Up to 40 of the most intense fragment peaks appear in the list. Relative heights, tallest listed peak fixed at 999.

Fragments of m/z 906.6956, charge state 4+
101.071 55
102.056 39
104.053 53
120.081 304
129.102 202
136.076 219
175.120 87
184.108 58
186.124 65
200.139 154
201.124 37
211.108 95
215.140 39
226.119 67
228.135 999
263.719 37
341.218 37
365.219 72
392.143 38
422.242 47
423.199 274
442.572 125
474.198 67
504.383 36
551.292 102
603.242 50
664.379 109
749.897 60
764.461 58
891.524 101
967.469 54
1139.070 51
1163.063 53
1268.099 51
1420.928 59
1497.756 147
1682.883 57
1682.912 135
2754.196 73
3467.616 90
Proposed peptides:
1. INIPNFDEFMQNSEYVGKGSAEFDKVINVYR, fairly confident
Modified residues: none | Molecular formula: C163H243N41O51S | Precursor mass error: +3.6 ppm | Backbone bonds with an ion: 8 of 30 | Protein match: LysM domain protein (FUT82_15720, A0A0B7H2T3)
Annotation: 101.071 Q immonium | 102.056 E immonium | 104.053 M immonium | 120.081 F immonium | 136.076 Y immonium | 175.120 y1 | 186.124 internal GK | 200.139 a2 | 211.108 b2-NH3 | 228.135 b2 | 341.218 b3 | 392.143 internal FDE | 474.198 internal PNFD | 551.292 y4 | 603.242 internal PNFDE | 664.379 y5 | 891.524 y7 | 1497.756 y13 | 1682.883 y15

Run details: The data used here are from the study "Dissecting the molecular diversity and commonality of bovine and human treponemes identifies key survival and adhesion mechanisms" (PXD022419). Sample details: material: cell pellet. Digestion was done with trypsin. The peptides were measured on Q Exactive.